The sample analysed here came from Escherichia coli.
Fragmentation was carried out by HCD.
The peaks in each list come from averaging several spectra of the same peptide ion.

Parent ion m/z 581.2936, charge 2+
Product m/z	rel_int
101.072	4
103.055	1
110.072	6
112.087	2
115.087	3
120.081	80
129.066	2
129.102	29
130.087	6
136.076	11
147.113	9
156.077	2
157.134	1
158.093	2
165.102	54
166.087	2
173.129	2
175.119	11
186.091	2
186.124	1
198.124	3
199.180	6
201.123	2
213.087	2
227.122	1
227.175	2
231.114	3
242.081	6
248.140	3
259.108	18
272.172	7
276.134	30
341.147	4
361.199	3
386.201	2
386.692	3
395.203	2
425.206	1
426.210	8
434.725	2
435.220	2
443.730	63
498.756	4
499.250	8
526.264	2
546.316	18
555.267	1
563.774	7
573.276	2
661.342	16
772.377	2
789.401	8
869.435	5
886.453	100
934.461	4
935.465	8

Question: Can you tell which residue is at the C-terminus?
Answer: Residue: arginine (R).

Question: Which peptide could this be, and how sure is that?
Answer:
1. FQPQDGKWR [0.99]

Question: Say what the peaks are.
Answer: 101.072 = Imm-Q, 112.087 = Imm-R-NH3, 120.081 = Imm-F, 158.093 = y1-NH3, 175.119 = y1, 186.124 = int. GK, 248.140 = a2, 259.108 = b2-NH3, 276.134 = b2, 341.147 = int. PQD, 361.199 = y2, 386.201 = y6-H2O(2+), 386.692 = y6-NH3(2+), 395.203 = y6(2+), 434.725 = y7-H2O(2+), 435.220 = y7-NH3(2+), 443.730 = y7(2+), 498.756 = y8-H2O(2+), 499.250 = y8-NH3(2+), 526.264 = int. PQDGK, 546.316 = y4, 661.342 = y5, 772.377 = y6-NH3, 789.401 = y6, 869.435 = y7-NH3, 886.453 = y7

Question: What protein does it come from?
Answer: NADH-quinone oxidoreductase subunit G (nuoG, P33602), residues 803 to 811.

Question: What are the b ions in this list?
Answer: b2.